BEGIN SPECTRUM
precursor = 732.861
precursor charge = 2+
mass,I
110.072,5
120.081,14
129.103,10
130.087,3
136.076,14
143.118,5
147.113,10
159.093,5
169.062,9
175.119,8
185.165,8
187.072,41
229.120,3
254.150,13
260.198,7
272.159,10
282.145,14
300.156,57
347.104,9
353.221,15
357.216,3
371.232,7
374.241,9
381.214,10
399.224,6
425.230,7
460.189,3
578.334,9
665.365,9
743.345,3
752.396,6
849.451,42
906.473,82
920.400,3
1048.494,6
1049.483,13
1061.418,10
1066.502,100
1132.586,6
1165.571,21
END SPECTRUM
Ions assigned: 147.113 = y1 +K; 260.198 = y2 +L; 374.241 = y3 +N; 578.334 = y5 +GF; 665.365 = y6 +S; 752.396 = y7 +S; 849.451 = y8 +P; 425.230 = y8++; 906.473 = y9 +G; 1066.502 = y10 +C[Carbamidomethyl]; 1165.571 = y11 +V; 187.072 = b2 +EG; 300.156 = b3 +L; 399.224 = b4 +V; 129.103 = y1-H2O; 130.087 = y1-NH3; 357.216 = y3-NH3; 1048.494 = y10-H2O; 1049.483 = y10-NH3; 169.062 = b2-H2O; 282.145 = b3-H2O; 381.214 = b4-H2O; 272.159 = a3; 371.232 = a4; 120.081 = imm. F
Candidate peptides:
* EGLVC[Carbamidomethyl]GPSSGFNLK (confidence 99%)
Theoretical neutral mass: 1463.7079 Da | Intensity explained: 82% | Source protein: Rhodanese domain-containing protein (SMACR_09686, A0A8S8ZGX2) | Residues: 269-282 | Protein's organism: Sordaria macrospora | Observed mass: 1463.707 Da | Residues whose order the peaks leave open: E1-G2, G10-F11

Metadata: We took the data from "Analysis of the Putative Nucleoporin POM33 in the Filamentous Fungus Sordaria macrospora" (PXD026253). In terms of species, the sample is from Sordaria macrospora. Mycelium grown 3 d in liquid BMM; anti-TagRFP-T immunoprecipitation on Protein G Dynabeads; SDS-PAGE, lanes cut into 4 pieces, tryptic in-gel digestion, C18 StageTips; nanoLC C18 94 min gradient, Q Exactive HF, top10 HCD DDA; MaxQuant LFQ. The sample: material: mycelium; medium: biomalt maize medium (BMM), liquid; time: 3 days growth; extract: anti-TagRFP-T pulldown, in-gel tryptic digest. Proteins were proteolysed with trypsin. The instrument in this experiment was Q Exactive HF. These are deconvoluted peaks, so an ion of higher charge, the precursor included, can appear at its 1+ m/z.